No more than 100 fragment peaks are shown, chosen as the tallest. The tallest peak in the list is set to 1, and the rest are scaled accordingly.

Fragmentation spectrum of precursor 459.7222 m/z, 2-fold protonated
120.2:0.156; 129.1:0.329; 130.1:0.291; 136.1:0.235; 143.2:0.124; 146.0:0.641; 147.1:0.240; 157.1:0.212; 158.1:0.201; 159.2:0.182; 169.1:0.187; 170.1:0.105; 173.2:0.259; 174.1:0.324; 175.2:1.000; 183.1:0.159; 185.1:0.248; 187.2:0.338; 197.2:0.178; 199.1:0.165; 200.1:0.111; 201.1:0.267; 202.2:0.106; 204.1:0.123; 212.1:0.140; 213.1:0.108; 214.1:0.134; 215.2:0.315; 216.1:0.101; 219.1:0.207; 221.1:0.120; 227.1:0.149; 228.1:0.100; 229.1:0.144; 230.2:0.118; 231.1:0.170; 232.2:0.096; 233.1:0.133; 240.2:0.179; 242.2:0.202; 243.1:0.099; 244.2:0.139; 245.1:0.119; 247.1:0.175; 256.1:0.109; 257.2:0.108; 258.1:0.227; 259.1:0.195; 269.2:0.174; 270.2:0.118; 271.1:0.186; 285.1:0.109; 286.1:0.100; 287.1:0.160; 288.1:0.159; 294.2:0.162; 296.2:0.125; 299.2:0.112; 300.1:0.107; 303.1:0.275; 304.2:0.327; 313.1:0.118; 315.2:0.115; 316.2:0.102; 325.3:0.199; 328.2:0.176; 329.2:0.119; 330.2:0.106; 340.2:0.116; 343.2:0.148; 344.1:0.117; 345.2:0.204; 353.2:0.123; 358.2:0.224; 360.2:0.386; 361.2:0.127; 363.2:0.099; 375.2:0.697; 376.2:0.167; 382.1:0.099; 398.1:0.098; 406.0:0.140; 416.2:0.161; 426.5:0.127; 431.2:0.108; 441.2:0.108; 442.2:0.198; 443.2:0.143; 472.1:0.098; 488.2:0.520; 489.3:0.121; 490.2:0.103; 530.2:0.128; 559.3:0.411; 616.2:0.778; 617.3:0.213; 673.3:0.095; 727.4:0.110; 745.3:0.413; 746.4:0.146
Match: [+42.0106]-MEGALAER
Assignment confidence: 0.99
Lower-ranked matches: nothing close
Calculated monoisotopic mass: 917.4277 Da
Intensity explained: 38%
Bonds covered: 7 of 7
Measured neutral mass: 917.430 Da
Marked peaks:
| m/z | ion |
|---|---|
| 146.0 | a1 |
| 157.1 | y1-H2O |
| 174.1 | b1 |
| 175.2 | y1 |
| 285.1 | b2-H2O |
| 287.1 | y2-NH3 |
| 303.1 | b2 |
| 304.2 | y2 |
| 358.2 | y3-NH3 |
| 360.2 | b3 |
| 361.2 | b3 M+1 |
| 375.2 | y3 |
| 376.2 | y3 M+1 |
| 431.2 | b4 |
| 488.2 | y4 |
| 489.3 | y4 M+1 |
| 559.3 | y5 |
| 616.2 | y6 |
| 617.3 | y6 M+1 |
| 745.3 | y7 |
| 746.4 | y7 M+1 |

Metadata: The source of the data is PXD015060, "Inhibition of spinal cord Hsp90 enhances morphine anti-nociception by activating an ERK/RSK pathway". Material from Mus musculus was analysed. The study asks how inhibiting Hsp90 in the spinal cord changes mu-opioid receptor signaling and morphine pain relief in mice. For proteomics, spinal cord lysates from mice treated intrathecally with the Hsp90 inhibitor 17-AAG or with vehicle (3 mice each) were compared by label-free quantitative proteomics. Instrument | Orbitrap Fusion Lumos. Expect fragment mass errors of up to 0.5 m/z.